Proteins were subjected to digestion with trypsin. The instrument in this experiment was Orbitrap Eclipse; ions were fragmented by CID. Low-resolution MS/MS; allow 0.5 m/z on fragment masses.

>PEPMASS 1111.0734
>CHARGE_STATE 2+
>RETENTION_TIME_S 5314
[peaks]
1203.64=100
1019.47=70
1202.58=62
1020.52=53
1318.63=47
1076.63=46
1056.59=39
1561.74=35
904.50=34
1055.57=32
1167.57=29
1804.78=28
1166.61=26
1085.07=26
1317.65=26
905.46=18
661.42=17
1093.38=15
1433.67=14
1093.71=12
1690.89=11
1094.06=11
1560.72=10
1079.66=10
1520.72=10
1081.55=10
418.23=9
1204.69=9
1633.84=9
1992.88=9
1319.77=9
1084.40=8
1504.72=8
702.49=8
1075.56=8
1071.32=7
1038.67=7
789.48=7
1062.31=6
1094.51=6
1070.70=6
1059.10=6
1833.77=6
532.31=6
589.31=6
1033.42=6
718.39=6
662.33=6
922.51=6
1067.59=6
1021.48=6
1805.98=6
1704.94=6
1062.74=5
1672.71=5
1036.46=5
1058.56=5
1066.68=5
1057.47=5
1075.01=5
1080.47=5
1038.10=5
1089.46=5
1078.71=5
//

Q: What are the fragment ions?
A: 418.23 b1; 532.31 b2; 589.31 y5; 661.42 b3; 662.33 b3 iso1; 702.49 y6; 718.39 b4; 789.48 b5; 904.50 b6; 905.46 b6 iso1; 1019.47 b7; 1020.52 b7 iso1; 1038.67 y9-NH3; 1055.57 y9; 1166.61 b8; 1202.58 y10; 1317.65 y11; 1560.72 y14; 1672.71 y15-NH3

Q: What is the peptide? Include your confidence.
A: (+304.21)-LNEGADDFPQQLAELTR (99%)

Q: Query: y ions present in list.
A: y5, y6, y9, y10, y11 and y14.

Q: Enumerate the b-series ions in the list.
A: b1, b2, b3, b4, b5, b6, b7 and b8.